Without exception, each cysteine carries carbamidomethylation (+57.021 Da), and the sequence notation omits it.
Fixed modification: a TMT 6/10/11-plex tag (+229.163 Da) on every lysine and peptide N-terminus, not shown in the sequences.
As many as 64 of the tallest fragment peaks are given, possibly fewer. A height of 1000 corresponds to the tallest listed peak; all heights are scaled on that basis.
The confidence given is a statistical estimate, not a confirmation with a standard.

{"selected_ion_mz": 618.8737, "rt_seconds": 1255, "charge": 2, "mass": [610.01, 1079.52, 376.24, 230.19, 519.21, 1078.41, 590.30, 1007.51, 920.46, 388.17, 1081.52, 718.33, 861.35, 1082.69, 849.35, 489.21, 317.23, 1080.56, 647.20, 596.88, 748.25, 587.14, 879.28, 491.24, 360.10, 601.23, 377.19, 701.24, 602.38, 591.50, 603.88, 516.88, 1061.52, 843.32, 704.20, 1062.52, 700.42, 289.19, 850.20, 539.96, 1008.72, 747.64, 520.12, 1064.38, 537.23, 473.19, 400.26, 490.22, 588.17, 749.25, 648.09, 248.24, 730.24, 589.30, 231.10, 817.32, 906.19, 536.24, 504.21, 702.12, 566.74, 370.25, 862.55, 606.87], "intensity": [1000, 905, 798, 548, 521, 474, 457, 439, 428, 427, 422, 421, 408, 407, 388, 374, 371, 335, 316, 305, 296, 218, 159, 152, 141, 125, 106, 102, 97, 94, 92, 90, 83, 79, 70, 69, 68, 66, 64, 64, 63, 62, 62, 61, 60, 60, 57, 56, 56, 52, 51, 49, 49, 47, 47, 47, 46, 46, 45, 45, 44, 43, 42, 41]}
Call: SAMQTLK
P(correct): 0.99
Runners-up: -
PTMs: only the fixed ones; Precursor mass error: +1.2 ppm; Matched intensity: 56%; Cleavages seen: 6 of 6; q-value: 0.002; Source protein: Integrin alpha-4 (ITGA4, P13612); Residues: 868-874
Identified fragments: 289.19 a1+, 317.23 b1+, 360.10 a2+, 370.25 b2-H2O+, 376.24 y1+, 377.19 y1+ iso1, 388.17 b2+, 489.21 y2+, 490.22 y2+ iso1, 491.24 a3+, 519.21 b3+, 520.12 b3+ iso1, 590.30 y3+, 610.01 precursor-H2O++, 647.20 b4+, 648.09 b4+ iso1, 700.42 y4-H2O+, 701.24 y4-NH3+, 702.12 y4-NH3+ iso1, 718.33 y4+, 730.24 b5-H2O+, 748.25 b5+, 749.25 b5+ iso1, 843.32 b6-H2O+, 849.35 y5+, 850.20 y5+ iso1, 861.35 b6+, 920.46 y6+

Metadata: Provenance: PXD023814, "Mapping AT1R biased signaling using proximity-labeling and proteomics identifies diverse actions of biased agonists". This one is from Homo sapiens. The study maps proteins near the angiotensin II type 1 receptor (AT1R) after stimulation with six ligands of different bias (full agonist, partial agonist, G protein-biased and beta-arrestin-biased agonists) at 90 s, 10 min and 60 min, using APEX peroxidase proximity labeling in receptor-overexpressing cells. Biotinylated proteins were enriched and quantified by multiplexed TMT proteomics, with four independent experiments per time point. Sample details: material: cells (streptavidin-enriched proximity-labeled proteins); genotype: doxycycline-inducible AT1R-APEX overexpression; extract: biotin-streptavidin enrichment; method: TMT multiplexed labeling, Orbitrap. Protease for the digest: trypsin. Fragmentation = CID. Fragment tolerance: 0.5 m/z.